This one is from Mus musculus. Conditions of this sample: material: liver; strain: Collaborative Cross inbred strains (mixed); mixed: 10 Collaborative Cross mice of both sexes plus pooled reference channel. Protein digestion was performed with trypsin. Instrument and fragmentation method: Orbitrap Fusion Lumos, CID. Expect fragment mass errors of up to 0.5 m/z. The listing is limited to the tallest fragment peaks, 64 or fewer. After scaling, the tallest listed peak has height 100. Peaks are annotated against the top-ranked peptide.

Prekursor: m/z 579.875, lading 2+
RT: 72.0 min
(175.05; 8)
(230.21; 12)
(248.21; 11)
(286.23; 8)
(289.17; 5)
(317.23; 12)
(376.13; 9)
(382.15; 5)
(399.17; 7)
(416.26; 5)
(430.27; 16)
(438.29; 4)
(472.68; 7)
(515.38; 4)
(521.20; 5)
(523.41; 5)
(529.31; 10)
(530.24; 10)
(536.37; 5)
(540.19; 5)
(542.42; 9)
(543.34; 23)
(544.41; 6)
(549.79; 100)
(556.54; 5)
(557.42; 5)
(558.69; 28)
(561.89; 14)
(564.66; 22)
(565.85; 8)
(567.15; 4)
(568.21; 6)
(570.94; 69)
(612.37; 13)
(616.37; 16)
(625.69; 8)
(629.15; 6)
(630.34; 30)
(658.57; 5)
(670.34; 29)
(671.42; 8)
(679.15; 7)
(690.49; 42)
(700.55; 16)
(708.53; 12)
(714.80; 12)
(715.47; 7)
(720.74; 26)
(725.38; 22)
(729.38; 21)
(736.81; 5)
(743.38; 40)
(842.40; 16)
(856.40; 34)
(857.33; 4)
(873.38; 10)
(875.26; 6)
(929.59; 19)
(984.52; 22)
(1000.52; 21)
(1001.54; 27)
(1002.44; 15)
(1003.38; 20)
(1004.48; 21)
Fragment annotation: 175.05 -> y1 +R, 416.26 -> y3 +LQ, 529.31 -> y4 +I, 616.37 -> y5 +S, 729.38 -> y6 +L, 842.40 -> y7 +L, 317.23 -> b1 +[TMT6plex]-S, 430.27 -> b2 +L, 543.34 -> b3 +L, 630.34 -> b4 +S, 743.38 -> b5 +I, 856.40 -> b6 +L, 984.52 -> b7 +Q, 399.17 -> y3-NH3, 612.37 -> b4-H2O, 725.38 -> b5-H2O, 289.17 -> a1, 515.38 -> a3, 715.47 -> a5, 570.94 -> prec-H2O++, 544.41 -> b3 M+1, 857.33 -> b6 M+1
Suggested sequence: [TMT6plex]-SLLSILQR, probability 95%
Mods: a TMT 6/10/11-plex tag on the N-terminus | Formula: C49[13C]4H96N13[15N]O14 | Calculated mass: 1157.7335 Da | Neutral mass: 1157.735 Da | Residues the ladder does not order: none